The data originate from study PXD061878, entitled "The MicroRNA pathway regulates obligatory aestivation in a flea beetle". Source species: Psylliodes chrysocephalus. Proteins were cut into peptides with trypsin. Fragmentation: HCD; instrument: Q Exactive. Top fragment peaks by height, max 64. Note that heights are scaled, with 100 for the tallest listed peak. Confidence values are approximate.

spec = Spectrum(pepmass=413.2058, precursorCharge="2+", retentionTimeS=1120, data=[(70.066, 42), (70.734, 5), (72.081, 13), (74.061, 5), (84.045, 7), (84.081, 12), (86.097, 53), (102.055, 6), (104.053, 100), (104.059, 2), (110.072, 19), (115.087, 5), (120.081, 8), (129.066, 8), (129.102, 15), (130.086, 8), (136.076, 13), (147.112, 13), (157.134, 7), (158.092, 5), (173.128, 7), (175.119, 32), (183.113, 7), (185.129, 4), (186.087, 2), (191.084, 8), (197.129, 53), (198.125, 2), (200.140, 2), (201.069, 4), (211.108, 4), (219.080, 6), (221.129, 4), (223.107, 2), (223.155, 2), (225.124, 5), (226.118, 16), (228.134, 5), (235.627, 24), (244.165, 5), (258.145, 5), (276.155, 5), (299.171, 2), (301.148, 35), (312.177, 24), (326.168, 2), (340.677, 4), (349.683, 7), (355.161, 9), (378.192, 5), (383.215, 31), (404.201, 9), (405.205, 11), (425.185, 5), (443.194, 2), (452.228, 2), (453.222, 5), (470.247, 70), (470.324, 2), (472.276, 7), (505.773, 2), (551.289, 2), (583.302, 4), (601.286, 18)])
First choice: [Gln->pyro-Glu]-QIMSAHR
Confidence in the match: 99%
Modified residues: cyclisation to pyroglutamate on the N-terminus
Monoisotopic mass: 824.3963 Da
Mass error: +0.9 ppm
Matched intensity: 63%
Bonds covered: 5 of 6
Protein's organism: Psylliodes chrysocephalus
Precursor neutral mass: 824.397 Da
Fragment assignments: 104.053 immonium M | 470.247 y4 | 197.129 a2 | 86.097 immonium L/I | 301.148 y5^2 | 175.119 y1 | 383.215 y3 | 235.627 y4^2 | 312.177 y2 | 110.072 immonium H | 601.286 y5 | 404.201 p-H2O^2 | 191.084 MS-CO internal | 84.045 a1 | 219.080 MS internal | 425.185 b4-H2O | 158.092 y1-NH3 | 225.124 b2 | 453.222 y4-NH3 | 201.069 MS-H2O internal | 443.194 b4